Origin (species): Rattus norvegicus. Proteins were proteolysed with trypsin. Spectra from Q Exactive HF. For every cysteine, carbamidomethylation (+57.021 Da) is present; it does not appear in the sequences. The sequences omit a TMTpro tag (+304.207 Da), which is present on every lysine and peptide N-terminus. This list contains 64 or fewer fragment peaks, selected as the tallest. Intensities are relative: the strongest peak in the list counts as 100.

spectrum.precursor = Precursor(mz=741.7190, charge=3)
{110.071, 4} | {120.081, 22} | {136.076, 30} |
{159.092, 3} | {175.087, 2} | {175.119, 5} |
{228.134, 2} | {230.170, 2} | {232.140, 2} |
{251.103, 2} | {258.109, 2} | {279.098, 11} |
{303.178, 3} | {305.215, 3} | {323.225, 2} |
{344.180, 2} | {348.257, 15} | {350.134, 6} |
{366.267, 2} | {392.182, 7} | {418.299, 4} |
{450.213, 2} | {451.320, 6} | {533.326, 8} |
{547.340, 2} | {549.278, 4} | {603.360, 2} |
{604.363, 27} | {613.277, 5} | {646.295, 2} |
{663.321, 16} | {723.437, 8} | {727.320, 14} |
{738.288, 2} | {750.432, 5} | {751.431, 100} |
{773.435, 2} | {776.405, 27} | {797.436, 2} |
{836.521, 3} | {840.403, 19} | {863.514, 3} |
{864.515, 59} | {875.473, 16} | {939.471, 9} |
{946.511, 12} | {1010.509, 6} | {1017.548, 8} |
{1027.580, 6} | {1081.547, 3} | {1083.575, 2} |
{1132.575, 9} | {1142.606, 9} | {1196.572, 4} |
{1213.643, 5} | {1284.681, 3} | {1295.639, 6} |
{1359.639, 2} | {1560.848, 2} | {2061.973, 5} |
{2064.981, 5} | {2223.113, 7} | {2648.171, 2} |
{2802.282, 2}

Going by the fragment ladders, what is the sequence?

Since the precursor at m/z 741.7190 has charge 3+, its neutral mass is 2222.135 Da.

y ladder, read from the C-terminal end, beginning with water plus a proton (19.018):
y1 175.119: +156.101 = R
y2 232.140: +57.021 = G
y3 303.178: +71.038 = A
y4 450.213: +147.035 = M(+15.99)
y5 613.277: +163.064 = Y
y6 727.320: +114.043 = N
y7 840.403: +113.083 = L/I
y8 939.471: +99.068 = V
y9 1010.509: +71.038 = A
y10 1081.547: +71.038 = A
y11 1196.572: +115.025 = D
y12 1359.639: +163.067 = Y
Whole peptide (MH+) minus the last y ion: 863.50 = a gap of unknown composition

b series, read from the N-terminus, beginning at a proton (1.007):
b1 418.299: +417.292 = L/I with the terminal +304.21
b2 533.326: +115.027 = D
b3 604.363: +71.037 = A
b4 751.431: +147.068 = F
b5 864.515: +113.084 = L/I
b6 1027.580: +163.065 = Y
b7 1142.606: +115.026 = D
b8 1213.643: +71.037 = A
b9 1284.681: +71.038 = A

Peptide match LDAFIYDAAVLNYM(+15.99)AGR; calc. mass 2222.137 Da. The mass differences alone cannot distinguish L from I.

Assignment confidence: high
What each peak is:
mz,ion
120.08,Imm-F
136.08,Imm-Y
175.12,y1
228.13,int. LN
232.14,y2
251.10,int. YD-28
258.11,int. DAA
279.10,int. YD
303.18,y3
305.22,cleaved tag
350.13,int. YDA
392.18,int. IYD
418.30,b1
450.21,y4
533.33,b2
549.28,y5-64
604.36,b3
613.28,y5
663.32,y6-64
723.44,a4
727.32,y6
751.43,b4
776.41,y7-64
836.52,a5
840.40,y7
864.52,b5
875.47,y8-64
939.47,y8
946.51,y9-64
1010.51,y9
1017.55,y10-64
1027.58,b6
1081.55,y10
1132.58,y11-64
1142.61,b7
1196.57,y11
1213.64,b8
1284.68,b9
1295.64,y12-64
1359.64,y12